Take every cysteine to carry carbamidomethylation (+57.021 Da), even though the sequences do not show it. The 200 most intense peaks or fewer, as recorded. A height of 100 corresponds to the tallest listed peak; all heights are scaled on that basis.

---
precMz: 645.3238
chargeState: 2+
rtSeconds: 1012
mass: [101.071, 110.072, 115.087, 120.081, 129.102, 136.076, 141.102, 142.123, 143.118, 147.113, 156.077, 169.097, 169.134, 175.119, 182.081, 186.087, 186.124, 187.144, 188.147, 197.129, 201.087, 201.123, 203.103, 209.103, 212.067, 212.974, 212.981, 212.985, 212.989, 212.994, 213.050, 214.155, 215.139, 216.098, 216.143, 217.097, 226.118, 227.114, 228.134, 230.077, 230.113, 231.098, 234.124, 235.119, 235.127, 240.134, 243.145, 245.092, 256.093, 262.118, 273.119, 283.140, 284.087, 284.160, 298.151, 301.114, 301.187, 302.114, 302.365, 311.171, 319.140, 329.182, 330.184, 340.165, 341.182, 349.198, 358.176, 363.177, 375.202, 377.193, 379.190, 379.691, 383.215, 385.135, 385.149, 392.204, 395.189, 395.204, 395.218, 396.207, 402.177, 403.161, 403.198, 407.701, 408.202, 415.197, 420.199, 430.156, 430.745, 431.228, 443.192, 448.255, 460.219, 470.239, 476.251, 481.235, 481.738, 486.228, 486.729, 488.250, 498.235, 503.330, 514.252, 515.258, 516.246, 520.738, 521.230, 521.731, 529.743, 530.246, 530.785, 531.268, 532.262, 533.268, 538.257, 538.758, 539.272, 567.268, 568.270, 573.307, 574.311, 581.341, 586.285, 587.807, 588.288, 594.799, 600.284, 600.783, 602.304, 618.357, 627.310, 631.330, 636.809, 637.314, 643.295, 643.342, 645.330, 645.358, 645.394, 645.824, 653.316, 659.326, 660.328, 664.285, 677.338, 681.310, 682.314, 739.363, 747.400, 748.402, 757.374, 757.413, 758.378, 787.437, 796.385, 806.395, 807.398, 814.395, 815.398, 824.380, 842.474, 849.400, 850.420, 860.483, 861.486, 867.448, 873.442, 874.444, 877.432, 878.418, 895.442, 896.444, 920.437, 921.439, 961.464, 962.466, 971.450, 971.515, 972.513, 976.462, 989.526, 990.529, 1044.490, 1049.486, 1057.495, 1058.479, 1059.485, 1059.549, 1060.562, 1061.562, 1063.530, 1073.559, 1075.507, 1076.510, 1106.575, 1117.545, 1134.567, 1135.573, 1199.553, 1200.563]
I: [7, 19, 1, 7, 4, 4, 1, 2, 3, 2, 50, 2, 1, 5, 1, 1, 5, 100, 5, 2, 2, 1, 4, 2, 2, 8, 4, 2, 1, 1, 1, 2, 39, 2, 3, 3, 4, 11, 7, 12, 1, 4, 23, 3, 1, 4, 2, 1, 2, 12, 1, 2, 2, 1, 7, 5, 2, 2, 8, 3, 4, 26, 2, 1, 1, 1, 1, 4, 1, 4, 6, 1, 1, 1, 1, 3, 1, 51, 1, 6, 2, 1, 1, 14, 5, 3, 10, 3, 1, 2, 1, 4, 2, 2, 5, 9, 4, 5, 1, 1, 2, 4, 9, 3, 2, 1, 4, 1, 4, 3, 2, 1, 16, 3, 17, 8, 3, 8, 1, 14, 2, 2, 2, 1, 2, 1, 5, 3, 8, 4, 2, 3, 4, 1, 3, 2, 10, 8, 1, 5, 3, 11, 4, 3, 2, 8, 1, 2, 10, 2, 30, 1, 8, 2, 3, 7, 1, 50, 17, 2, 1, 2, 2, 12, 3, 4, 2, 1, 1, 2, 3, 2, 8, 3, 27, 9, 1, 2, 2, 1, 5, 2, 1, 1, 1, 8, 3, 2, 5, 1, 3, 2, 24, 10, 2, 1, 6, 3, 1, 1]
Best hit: DNAELQ(deam)DSLKR
Certainty: 70%
Competing matches: other (30%)
Fragment matches: y(1) at 175.119 | y(4) at 503.330 | y(5) at 618.357 | y(6) at 747.400 | y(7) at 860.483 | y(7)^2 at 430.745 | y(8) at 989.526 | y(9) at 1060.562 | y(9)^2 at 530.785 | y(10)^2 at 587.807 | b(2) at 230.077 | b(3) at 301.114 | b(4) at 430.156 | y(7)-18 at 842.474 | y(8)-18 at 971.515 | b(2)-18 at 212.067 | b(2)-17 at 213.050 | b(3)-17 at 284.087 | a(3) at 273.119 | precursor-17^2 at 636.809 | precursor-17^2 13C at 637.314 | y(6) 13C at 748.402 | y(7) 13C at 861.486 | y(8)-18 13C at 972.513 | y(8) 13C at 990.529 | y(9) 13C at 1061.562

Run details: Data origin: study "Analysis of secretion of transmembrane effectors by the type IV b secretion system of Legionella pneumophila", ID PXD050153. Organism of origin: Legionella pneumophila. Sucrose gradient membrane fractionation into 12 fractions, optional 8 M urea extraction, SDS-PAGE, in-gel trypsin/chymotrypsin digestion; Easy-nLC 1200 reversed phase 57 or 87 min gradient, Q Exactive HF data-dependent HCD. Cleaved with trypsin. Acquired with HCD fragmentation.